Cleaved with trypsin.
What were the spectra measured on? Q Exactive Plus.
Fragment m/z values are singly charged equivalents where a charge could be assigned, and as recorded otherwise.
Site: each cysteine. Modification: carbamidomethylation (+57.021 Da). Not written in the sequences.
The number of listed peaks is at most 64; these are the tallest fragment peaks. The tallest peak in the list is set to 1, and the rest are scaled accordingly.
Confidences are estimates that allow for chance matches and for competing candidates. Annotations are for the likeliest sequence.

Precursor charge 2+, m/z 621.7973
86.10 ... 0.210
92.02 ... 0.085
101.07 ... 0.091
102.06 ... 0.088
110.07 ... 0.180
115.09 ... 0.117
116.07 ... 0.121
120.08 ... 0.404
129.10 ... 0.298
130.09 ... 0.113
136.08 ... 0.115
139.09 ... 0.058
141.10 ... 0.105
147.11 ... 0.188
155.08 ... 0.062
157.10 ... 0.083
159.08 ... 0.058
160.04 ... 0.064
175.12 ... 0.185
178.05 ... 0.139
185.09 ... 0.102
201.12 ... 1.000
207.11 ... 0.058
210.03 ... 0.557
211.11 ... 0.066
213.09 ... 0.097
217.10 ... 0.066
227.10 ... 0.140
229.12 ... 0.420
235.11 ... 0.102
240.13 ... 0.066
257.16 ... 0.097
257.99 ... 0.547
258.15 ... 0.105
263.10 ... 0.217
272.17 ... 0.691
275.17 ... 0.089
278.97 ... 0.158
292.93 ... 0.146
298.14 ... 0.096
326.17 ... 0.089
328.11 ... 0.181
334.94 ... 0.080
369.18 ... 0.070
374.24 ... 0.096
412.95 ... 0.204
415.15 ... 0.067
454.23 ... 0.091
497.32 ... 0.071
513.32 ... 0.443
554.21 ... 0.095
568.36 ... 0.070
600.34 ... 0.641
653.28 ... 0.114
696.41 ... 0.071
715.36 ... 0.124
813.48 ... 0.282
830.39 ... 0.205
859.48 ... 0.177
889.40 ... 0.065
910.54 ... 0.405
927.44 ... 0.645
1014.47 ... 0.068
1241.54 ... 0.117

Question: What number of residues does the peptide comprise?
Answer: It contains 11 residues.

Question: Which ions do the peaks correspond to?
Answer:
201.12,a2
927.44,y8
600.34,y5
229.12,b2
129.10,y1-H2O
86.10,immonium L/I
830.39,y7
147.11,y1
328.11,PDD internal
715.36,y6
653.28,PDDPQ(+0.98)V internal
130.09,y1-NH3
258.15,y2-NH3
257.16,y2-H2O
374.24,y3
298.14,b3-H2O
554.21,PDDPQ(+0.98) internal
101.07,immonium Q
454.23,PQ(+0.98)VQ internal
275.17,y2
326.17,PQ(+0.98)V internal
1014.47,y9
415.15,SPDD internal
211.11,b2-H2O

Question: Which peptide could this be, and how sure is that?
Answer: DLSPDDPQ(+0.98)VQK
Est. probability: 98%

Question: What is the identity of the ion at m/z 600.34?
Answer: m/z 600.34 represents y5, namely the last 5 residues (PQVQK), charge 1+.

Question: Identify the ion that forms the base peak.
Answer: The m/z 201.12 peak is a2, meaning the first 2 residues (DL), charge 1+, minus CO.

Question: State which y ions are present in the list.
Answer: y1, y2, y3, y5, y6, y7, y8 and y9.

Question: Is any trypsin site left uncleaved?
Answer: The peptide contains none.